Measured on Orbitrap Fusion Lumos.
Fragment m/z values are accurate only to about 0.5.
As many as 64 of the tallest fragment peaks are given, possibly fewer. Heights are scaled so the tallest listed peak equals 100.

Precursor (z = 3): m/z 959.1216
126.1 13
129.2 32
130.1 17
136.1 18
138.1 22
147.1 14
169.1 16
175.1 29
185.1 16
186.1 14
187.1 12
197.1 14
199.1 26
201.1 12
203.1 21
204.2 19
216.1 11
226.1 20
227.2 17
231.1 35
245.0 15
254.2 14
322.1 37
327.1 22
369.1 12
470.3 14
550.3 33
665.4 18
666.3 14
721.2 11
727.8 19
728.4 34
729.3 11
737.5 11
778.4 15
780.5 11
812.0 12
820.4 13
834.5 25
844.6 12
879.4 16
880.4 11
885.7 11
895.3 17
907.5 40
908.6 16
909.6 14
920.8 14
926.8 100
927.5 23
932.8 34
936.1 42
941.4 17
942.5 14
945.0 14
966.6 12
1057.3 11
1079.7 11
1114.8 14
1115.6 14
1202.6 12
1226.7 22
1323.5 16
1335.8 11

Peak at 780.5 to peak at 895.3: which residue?
The distance between the peaks is 114.8, which fits the residue mass of aspartate (D), 115.0.

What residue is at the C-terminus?
Arginine, i.e. R.

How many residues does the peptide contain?
Its length is 24 residues.

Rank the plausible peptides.
VARPQILEPRPQS[+79.9663]PDLCDDDVEFR, probability 99%

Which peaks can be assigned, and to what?
175.1 y1; 226.1 y3(2+); 322.1 y2; 327.1 b3; 550.3 y4; 665.4 b6 or y5; 778.4 b7; 780.5 y6; 895.3 y7; 907.5 b8; 908.6 b8 isotope; 926.8 prec-98(3+); 927.5 y15-18(2+); 936.1 y16-98(2+) or y15(2+); 1057.3 b19-98(2+) or y18-98(2+); 1114.8 b20-98(2+); 1226.7 y20(2+); 1323.5 y11

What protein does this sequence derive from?
Septin-4 (Septin4, P28661), residues 56 to 79.